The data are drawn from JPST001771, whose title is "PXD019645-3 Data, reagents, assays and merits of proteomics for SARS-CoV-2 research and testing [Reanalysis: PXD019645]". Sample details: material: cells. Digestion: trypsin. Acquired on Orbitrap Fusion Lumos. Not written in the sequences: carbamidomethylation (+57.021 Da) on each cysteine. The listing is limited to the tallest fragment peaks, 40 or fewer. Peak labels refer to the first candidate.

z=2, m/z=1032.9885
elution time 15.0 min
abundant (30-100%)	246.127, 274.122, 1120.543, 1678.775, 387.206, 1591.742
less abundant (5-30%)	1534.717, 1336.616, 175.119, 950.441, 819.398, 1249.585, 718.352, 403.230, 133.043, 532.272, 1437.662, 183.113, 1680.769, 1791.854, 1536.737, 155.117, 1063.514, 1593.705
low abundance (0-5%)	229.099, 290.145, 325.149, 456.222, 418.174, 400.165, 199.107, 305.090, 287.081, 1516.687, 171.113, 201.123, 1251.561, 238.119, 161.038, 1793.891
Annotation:
* 175.119 = y1
* 290.145 = y2
* 403.230 = y3
* 532.272 = y4
* 718.352 = y5
* 819.398 = y6
* 950.441 = y7
* 1063.514 = y8
* 1120.543 = y9
* 1249.585 = y10
* 1336.616 = y11
* 1437.662 = y12
* 1534.717 = y13
* 1591.742 = y14
* 1678.775 = y15
* 1791.854 = y16
* 274.122 = b2
* 387.206 = b3
* 456.222 = b4-H2O
* 133.043 = a1
* 246.127 = a2
* 171.113 = internal GL
* 183.113 = internal LS-H2O
* 199.107 = internal PT
* 201.123 = internal LS
Peptide call: CLLSGPTSEGLMTWELDR [high, 99%]
PTMs: only the fixed ones | Elemental formula: C88H141N23O30S2 | Error: -1.5 ppm | Bond coverage: 16 of 17 | Measured neutral mass: 2063.962 Da | Order taken from the database: C1-L2